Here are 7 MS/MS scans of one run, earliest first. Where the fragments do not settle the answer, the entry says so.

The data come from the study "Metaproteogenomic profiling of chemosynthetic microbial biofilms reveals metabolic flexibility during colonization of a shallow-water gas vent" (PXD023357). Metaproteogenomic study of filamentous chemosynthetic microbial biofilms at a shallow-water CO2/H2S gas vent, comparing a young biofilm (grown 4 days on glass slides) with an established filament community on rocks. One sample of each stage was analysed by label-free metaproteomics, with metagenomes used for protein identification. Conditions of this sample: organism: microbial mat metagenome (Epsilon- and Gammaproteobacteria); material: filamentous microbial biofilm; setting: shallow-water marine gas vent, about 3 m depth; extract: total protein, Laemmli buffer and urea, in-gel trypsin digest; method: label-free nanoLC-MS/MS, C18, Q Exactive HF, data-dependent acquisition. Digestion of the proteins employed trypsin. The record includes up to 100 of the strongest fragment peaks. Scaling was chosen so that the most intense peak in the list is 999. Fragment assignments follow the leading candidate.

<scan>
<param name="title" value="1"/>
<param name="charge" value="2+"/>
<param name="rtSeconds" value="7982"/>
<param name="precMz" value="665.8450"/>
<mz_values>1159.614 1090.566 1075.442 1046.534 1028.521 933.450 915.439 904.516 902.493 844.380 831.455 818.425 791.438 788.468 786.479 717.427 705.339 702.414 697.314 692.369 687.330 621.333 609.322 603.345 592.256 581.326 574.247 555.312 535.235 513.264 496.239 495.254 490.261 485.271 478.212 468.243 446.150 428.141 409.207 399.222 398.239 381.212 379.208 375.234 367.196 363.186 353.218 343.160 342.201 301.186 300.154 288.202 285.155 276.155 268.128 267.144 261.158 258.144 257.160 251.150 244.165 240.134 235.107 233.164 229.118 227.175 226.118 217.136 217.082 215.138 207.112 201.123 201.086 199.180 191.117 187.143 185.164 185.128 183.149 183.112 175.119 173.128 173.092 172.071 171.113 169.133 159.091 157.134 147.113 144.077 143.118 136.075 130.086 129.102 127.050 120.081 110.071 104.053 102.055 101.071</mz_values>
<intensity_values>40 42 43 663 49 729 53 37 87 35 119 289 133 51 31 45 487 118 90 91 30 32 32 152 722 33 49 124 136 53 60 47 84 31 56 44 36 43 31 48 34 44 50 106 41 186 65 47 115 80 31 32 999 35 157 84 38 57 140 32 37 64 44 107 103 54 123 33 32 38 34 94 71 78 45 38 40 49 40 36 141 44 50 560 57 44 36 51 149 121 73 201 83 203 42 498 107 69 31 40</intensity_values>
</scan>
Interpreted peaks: none
Assignment: no confident match

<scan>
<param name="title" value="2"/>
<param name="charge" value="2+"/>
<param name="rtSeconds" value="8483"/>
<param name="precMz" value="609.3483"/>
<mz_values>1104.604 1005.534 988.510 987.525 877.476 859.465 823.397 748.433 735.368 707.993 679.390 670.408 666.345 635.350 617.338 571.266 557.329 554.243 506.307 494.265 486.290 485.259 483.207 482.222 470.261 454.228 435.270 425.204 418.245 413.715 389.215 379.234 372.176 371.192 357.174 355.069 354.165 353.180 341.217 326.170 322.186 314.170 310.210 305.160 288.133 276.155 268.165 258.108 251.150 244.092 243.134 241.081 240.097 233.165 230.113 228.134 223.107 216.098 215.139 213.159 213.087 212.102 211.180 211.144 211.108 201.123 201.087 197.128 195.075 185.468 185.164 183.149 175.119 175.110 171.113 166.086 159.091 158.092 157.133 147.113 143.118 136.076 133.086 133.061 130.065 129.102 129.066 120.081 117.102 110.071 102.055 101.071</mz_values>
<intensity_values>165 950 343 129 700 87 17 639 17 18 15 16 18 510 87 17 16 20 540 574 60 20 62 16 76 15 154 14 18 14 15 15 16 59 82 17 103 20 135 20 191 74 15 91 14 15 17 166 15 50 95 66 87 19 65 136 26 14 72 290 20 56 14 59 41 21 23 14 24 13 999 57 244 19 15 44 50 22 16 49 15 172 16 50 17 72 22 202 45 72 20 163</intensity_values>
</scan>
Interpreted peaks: none
Assignment: no confident match

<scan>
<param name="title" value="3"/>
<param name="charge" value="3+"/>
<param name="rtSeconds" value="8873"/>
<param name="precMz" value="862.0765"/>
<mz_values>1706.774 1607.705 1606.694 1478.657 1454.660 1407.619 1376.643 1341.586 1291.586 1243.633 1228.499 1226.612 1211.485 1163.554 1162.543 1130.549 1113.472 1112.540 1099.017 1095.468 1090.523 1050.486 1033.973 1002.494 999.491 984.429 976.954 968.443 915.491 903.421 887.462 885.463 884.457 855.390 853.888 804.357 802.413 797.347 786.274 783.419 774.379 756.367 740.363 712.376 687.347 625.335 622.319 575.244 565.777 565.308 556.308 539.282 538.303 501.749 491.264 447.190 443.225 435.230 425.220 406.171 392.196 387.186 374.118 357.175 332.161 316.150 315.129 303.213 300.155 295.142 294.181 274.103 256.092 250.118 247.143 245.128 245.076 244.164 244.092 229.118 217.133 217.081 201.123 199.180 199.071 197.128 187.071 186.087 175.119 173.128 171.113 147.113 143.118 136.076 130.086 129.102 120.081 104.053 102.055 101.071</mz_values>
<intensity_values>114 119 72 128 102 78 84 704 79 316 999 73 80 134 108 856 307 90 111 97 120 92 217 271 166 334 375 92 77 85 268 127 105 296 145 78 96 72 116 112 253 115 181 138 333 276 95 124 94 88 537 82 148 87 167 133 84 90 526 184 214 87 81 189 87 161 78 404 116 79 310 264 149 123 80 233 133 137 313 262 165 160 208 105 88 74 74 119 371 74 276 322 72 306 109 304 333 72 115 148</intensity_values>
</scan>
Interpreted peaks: 102.055: E immonium; 120.081: F immonium; 136.076: Y immonium; 143.118: a2; 171.113: b2; 175.119: y1; 300.155: b3; 303.213: y2; 387.186: b4; 565.308: y4; 712.376: y5; 783.419: y6; 884.457: y7; 885.463: y7+i; 999.491: y8; 1162.543: y9; 1163.554: y9+i; 1291.586: y10; 1606.694: y13; 1607.705: y13+i
Assignment: LGESPFFVVEADEYDTAFFDKR picked at isotope +2
P(correct): 90%
Other candidates: LGDTPFFVVEADEYDTAFFDKR picked at isotope +2 5%
The fragments do not clearly separate these candidates.
Explained intensity: 18%

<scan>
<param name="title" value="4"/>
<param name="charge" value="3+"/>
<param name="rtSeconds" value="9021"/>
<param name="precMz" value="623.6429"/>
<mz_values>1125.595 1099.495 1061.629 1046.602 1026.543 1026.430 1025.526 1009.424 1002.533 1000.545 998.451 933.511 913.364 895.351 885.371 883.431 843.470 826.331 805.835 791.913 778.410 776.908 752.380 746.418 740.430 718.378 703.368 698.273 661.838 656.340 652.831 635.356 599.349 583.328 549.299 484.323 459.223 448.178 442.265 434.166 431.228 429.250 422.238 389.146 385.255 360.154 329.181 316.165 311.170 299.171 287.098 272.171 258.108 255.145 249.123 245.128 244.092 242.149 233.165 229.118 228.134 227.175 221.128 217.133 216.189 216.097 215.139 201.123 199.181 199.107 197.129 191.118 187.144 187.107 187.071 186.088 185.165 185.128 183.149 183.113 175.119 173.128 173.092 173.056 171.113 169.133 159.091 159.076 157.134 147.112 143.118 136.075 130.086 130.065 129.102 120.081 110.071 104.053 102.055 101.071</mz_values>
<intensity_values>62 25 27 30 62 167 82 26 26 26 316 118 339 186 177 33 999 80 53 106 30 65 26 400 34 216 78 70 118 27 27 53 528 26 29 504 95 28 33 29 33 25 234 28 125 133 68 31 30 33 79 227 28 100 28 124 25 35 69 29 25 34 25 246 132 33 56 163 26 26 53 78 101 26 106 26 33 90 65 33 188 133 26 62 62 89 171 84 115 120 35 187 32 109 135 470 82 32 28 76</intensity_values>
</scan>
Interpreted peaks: 101.071: Q immonium; 120.081: F immonium; 173.056: b2; 173.128: int SL-CO; 175.119: y1; 183.113: int SL-H2O; 201.123: int SL; 216.097: int QS; 217.133: int PF-CO; 245.128: int PF; 255.145: y2-NH3; 272.171: y2; 287.098: b3; 311.170: int QSL-H2O; 329.181: int QSL; 360.154: int PFD; 385.255: y3; 422.238: y7^2; 434.166: b4; 459.223: int PFDV; 484.323: y4; 599.349: y5; 652.831: y11-H2O^2; 661.838: y11^2; 698.273: b6; 718.378: y12^2; 746.418: y6; 791.913: y13^2; 826.331: b7; 843.470: y7; 885.371: a8; 895.351: b8-H2O; 913.364: b8; 1009.424: b9-NH3
Assignment: DGNFIEQSLPFDVIPR and a sodium ion in place of a proton (+21.982 Da), position not fixed by the fragments
P(correct): 90%

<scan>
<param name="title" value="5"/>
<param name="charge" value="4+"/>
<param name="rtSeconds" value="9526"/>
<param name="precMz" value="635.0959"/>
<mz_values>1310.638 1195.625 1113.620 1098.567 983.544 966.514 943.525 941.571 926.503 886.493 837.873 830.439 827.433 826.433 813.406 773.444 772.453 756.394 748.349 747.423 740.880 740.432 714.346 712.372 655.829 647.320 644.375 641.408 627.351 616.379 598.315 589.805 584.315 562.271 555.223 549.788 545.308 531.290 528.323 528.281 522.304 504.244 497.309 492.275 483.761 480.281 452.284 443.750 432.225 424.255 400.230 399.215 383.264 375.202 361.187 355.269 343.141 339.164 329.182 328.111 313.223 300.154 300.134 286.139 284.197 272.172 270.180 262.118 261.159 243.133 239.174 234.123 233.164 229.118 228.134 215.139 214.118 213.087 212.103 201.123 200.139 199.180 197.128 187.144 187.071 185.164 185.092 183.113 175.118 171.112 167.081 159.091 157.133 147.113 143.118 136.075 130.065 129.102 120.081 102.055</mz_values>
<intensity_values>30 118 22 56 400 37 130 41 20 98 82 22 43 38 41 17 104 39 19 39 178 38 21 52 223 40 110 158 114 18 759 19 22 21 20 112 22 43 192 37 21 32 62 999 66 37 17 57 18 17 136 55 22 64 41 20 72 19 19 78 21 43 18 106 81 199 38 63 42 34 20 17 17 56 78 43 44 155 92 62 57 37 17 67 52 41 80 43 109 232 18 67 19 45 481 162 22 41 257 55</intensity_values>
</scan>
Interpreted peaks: 102.055: E immonium; 120.081: F immonium; 143.118: a2; 171.112: b2; 175.118: y1; 185.092: int DP-CO; 187.071: int EG; 201.123: int ID-CO; 212.103: int PN; 213.087: int DP; 214.118: int VN; 215.139: int LE-CO; 228.134: int GIG; 229.118: int ID; 233.164: int FL-CO; 234.123: int NF-CO; 243.133: int LE; 261.159: int FL; 262.118: int NF; 270.180: int GLV; 272.172: y2; 284.197: b3; 286.139: int GID; 300.154: int LEG; 328.111: int DPD; 343.141: int PNM; 355.269: a4; 361.187: int VNF; 375.202: int NFL; 383.264: b4; 399.215: y10^3; 400.230: y3; 443.750: y7^2; 480.281: b5-NH3; 483.761: y8-NH3^2; 492.275: y8^2; 497.309: b5; 504.244: int NFLE; 528.323: y4; 549.788: y9^2; 555.223: int PDPNM; 589.805: y10-NH3^2; 598.315: y10^2; 616.379: a6; 627.351: b6-NH3; 641.408: y5; 644.375: b6; 647.320: y11-NH3^2; 655.829: y11^2; 712.372: y12^2; 740.432: b7-NH3; 740.880: y13^2; 772.453: y6; 886.493: b8; 926.503: b9-NH3; 943.525: b9; 966.514: y8-NH3; 983.544: y8; 1098.567: y9; 1113.620: b11; 1195.625: y10; 1310.638: y11
Assignment: IGLVNFLEGIGIDPDPNMIKQPR picked at isotope +1
P(correct): 99%
Explained intensity: 84%

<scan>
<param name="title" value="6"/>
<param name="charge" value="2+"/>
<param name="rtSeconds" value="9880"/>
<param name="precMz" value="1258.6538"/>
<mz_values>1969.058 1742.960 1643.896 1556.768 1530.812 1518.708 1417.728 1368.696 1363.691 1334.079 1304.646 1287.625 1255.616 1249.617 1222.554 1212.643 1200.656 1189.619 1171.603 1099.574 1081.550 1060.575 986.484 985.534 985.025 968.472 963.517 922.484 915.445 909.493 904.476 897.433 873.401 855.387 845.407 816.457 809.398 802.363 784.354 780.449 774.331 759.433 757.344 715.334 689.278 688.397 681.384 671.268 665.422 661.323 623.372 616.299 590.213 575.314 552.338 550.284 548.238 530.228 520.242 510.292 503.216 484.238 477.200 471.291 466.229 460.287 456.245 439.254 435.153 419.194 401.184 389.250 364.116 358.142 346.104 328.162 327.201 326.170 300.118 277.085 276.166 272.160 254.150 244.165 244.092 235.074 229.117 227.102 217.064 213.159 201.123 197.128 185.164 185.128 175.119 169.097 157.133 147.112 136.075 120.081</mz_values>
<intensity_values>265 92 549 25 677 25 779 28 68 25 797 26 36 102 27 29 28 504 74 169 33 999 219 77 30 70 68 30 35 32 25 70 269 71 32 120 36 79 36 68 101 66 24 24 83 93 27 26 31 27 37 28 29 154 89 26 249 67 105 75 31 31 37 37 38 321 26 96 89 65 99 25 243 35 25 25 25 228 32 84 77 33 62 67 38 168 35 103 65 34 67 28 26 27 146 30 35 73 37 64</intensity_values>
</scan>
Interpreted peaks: 120.081: F immonium; 157.133: a2; 175.119: y1; 185.128: b2; 185.164: int VL-CO; 201.123: int EV-CO; 213.159: int VL; 227.102: int EP; 229.117: int EV; 235.074: int AM[Dioxidation]; 276.166: y2; 326.170: int PEV; 346.104: int AM[Dioxidation]E-H2O; 364.116: int AM[Dioxidation]E; 389.250: y3; 401.184: b4-H2O; 419.194: b4; 439.254: int PEVL; 460.287: y4; 477.200: int LAM[Dioxidation]E; 520.242: a5; 530.228: b5-H2O; 548.238: b5; 552.338: int PEVLL; 575.314: y5; 665.422: int PEVLLL; 688.397: y6; 759.433: y7; 774.331: b7; 816.457: y8; 845.407: a8; 855.387: b8-H2O; 873.401: b8; 963.517: y9; 968.472: b9-H2O; 985.025: y18^2; 986.484: b9; 1060.575: y10; 1081.550: b10-H2O; 1099.574: b10; 1171.603: y11-H2O; 1189.619: y11; 1212.643: b11; 1287.625: y12-NH3; 1304.646: y12; 1417.728: y13; 1530.812: y14; 1643.896: y15; 1742.960: y16; 1969.058: y18
Assignment: ALAM[Dioxidation]EPEVLLLDEPFGALDALTR
P(correct): 90%
Explained intensity: 80%

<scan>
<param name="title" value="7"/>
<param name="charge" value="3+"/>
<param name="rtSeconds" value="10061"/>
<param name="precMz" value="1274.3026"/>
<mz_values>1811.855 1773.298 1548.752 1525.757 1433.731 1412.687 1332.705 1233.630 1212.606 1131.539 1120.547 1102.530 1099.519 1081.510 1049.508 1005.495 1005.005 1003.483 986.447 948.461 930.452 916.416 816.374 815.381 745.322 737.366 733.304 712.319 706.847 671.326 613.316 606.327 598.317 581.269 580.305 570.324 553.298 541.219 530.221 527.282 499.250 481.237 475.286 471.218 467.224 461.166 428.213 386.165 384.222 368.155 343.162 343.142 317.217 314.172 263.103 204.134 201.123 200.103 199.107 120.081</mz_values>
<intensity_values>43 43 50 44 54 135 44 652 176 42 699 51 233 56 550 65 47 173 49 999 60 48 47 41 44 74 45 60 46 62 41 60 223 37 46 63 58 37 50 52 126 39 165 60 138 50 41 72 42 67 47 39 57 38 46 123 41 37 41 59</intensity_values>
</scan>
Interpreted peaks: 120.081: F immonium; 199.107: int TP; 200.103: b3; 201.123: y4-NH3^2; 204.134: y2; 263.103: int DF; 314.172: int IEA; 317.217: y3; 343.142: int PNM; 343.162: int NID; 368.155: b5-H2O; 384.222: int AIQA; 386.165: b5; 475.286: y5; 481.237: b6-H2O; 499.250: b6; 570.324: a7; 580.305: b7-H2O; 598.317: b7; 606.327: y6; 737.366: y7; 930.452: y9-H2O; 948.461: y9; 986.447: b11; 1049.508: y10; 1081.510: b12-H2O; 1099.519: b12; 1102.530: y11-H2O; 1120.547: y11; 1212.606: b13; 1233.630: y12; 1332.705: y13; 1412.687: b15; 1433.731: y14; 1525.757: b16
Assignment: AAGADLVGSDELIEAIQAGNIDFDTVIATPNMMGTLGK picked at isotope +2
P(correct): 50%
Other candidates: AAGADIVGSDELIEAIQAGNIDFDTVIATPNMMGTLGK picked at isotope +2 50%
The I/L forms fit the peaks equally well.